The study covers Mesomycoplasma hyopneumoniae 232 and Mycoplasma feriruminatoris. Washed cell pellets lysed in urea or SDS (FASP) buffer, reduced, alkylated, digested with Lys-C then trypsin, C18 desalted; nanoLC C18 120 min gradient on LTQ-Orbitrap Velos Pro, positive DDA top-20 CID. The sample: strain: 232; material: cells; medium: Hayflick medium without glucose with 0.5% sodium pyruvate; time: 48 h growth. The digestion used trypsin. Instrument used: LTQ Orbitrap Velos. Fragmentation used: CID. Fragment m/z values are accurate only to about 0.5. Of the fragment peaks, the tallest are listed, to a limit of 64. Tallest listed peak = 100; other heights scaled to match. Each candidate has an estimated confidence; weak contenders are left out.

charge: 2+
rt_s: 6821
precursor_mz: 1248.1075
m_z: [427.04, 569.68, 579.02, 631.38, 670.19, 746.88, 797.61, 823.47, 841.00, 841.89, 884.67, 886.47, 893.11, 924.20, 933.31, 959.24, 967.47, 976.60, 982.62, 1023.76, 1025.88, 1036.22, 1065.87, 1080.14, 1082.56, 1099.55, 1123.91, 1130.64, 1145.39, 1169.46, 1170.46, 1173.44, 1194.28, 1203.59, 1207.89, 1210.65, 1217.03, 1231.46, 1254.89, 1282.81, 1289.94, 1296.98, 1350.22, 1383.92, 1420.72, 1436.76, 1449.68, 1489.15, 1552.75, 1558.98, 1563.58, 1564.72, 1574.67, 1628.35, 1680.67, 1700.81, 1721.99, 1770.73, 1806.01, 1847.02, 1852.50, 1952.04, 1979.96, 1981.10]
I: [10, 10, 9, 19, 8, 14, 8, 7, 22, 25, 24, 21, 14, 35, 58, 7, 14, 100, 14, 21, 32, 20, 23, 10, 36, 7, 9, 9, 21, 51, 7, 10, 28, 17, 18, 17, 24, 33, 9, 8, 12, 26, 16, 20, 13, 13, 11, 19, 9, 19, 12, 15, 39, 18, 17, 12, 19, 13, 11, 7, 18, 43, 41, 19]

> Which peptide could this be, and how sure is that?
(-17.03)-QADFVSPSPAETISGTFNFLGAQK [almost certain]

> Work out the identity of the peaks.
  976.60 y19(2+)
  933.31 y18(2+)
  1169.46 y11
  1952.04 y19
  1979.96 b19
  1082.56 y10
  924.20 y18-H2O(2+) or y8
  1025.88 y9 or y20(2+)
  884.67 y17(2+)
  841.00 y16(2+)
  1383.92 y13
  631.38 b6
  1981.10 b19+i
  1680.67 y16
  1700.81 b17-H2O
  427.04 b4-H2O
  1282.81 y12
  797.61 b8-H2O
  1847.02 y18-H2O
  1170.46 y11+i
  1099.55 y21(2+)

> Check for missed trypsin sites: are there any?
No missed sites.

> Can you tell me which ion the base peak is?
At m/z 976.60 the ion is y19(2+), which denotes the last 19 residues (SPSPAETISGTFNFLGAQK), charge 2+.